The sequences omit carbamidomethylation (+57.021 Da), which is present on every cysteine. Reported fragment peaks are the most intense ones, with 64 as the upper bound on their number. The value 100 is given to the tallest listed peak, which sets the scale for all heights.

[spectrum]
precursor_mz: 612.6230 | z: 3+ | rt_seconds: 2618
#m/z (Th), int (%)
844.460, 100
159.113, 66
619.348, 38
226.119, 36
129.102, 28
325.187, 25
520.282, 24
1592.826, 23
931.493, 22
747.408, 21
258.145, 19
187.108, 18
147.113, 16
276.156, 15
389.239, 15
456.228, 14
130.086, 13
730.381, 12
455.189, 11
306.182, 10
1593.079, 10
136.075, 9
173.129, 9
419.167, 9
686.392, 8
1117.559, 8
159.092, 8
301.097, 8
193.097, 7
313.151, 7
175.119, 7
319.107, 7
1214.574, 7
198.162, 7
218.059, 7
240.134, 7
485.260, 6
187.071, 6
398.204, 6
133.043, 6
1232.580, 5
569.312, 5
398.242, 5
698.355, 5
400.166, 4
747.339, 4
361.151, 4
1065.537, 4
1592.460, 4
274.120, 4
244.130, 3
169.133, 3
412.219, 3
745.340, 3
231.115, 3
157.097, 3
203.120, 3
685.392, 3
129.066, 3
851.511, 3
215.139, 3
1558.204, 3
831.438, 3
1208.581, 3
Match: SVGCTVDGESPQVMIEK, probability 0.99
Modified residues: only the fixed ones; Chemical formula: C75H126N20O29S2; Explained intensity: 75%; Backbone bonds with an ion: 12 of 16; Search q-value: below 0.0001; Neutral mass: 1834.847 Da
Marked peaks:
844.460 → y7
159.113 → a2
619.348 → y5
226.119 → b3-H2O
129.102 → y1-H2O
325.187 → internal PQV
520.282 → y4
931.493 → y8
747.408 → y6
258.145 → y2-H2O
187.108 → b2
147.113 → y1
276.156 → y2
389.239 → y3
456.228 → internal PQVM
130.086 → y1-NH3
730.381 → y6-NH3
1117.559 → y10
301.097 → internal GCT-H2O
313.151 → internal SPQ
319.107 → internal GCT
1214.574 → y11-H2O
218.059 → internal GC
187.071 → internal GE
133.043 → immonium C(cam)
1232.580 → y11
569.312 → internal PQVMI
698.355 → internal PQVMIE
361.151 → internal CTV
244.130 → b3
412.219 → internal SPQV
231.115 → internal VM
157.097 → internal VG
203.120 → internal VM-CO

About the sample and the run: Sample from Schistosoma mansoni. Peptides were generated by digestion with trypsin.